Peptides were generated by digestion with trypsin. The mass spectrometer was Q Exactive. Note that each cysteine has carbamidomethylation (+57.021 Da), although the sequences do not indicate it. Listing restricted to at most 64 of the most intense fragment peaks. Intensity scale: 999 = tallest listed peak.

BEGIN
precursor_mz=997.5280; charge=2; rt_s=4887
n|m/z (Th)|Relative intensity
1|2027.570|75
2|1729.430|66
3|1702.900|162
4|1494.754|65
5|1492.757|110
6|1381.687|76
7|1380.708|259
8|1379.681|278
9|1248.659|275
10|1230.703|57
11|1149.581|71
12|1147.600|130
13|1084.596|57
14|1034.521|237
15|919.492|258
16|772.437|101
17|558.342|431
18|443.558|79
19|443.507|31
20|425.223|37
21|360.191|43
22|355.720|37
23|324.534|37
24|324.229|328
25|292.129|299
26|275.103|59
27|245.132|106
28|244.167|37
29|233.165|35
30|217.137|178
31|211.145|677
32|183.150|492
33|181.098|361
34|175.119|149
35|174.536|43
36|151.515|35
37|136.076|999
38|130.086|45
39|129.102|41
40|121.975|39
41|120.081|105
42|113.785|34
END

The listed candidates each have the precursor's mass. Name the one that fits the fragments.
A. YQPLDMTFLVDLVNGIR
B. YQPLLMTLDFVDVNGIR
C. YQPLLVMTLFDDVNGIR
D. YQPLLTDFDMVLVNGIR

B - YQPLLMTLDFVDVNGIR. Matches among the b and y ions: 5 for A, 11 for B, 7 for C and 6 for D.

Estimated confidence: near certain
Peak assignments:
120.081,imm F
136.076,imm Y
175.119,y1
183.150,internal PL-CO
211.145,internal PL
217.137,internal LM-CO
245.132,internal LM
275.103,b2-NH3
292.129,b2
324.229,internal PLL
558.342,y5
772.437,y7
919.492,y8
1034.521,y9
1147.600,y10
1248.659,y11
1379.681,y12
1492.757,y13
1702.900,y15